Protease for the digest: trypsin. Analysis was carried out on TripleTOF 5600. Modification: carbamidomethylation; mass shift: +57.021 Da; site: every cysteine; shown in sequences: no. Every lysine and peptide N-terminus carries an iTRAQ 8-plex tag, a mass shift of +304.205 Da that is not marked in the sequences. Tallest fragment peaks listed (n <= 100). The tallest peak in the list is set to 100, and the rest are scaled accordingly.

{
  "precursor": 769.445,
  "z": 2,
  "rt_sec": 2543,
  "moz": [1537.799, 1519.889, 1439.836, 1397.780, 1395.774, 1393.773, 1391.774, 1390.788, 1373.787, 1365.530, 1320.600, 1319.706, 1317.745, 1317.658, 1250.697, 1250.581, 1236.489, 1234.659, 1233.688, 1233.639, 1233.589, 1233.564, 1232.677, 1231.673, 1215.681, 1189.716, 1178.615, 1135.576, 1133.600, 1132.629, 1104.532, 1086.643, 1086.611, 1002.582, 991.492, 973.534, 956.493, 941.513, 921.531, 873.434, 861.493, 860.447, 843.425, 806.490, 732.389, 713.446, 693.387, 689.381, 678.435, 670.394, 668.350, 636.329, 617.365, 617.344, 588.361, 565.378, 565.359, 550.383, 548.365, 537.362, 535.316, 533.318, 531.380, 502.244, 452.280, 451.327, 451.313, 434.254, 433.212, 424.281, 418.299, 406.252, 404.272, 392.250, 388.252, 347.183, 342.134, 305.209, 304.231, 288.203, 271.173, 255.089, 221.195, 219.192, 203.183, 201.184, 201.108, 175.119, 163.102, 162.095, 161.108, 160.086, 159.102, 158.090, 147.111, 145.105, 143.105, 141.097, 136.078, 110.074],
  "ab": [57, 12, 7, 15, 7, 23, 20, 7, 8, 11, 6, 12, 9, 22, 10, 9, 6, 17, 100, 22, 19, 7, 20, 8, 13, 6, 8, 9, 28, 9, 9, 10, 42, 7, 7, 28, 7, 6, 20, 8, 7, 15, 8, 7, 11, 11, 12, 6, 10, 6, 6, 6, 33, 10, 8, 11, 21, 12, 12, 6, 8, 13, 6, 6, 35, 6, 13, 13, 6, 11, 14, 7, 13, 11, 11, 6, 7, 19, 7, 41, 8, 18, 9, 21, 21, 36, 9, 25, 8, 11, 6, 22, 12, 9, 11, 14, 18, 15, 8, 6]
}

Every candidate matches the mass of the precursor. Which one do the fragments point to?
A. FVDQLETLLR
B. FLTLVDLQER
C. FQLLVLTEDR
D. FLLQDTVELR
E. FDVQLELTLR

Choice D (FLLQDTVELR). Number of matched b and y ions: 5 for A, 5 for B, 4 for C, 11 for D and 5 for E.

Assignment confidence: confident
Peak labels: 158.09: y1-NH3, 175.12: y1, 271.17: y2-NH3, 288.20: y2, 424.28: a1, 452.28: b1, 537.36: a2, 565.36: b2, 617.37: y5, 732.39: y6, 843.43: y7-NH3, 860.45: y7, 921.53: b5, 956.49: y8-NH3, 973.53: y8, 1086.61: y9, 1232.68: b8-H2O, 1233.69: b8-NH3, 1250.70: b8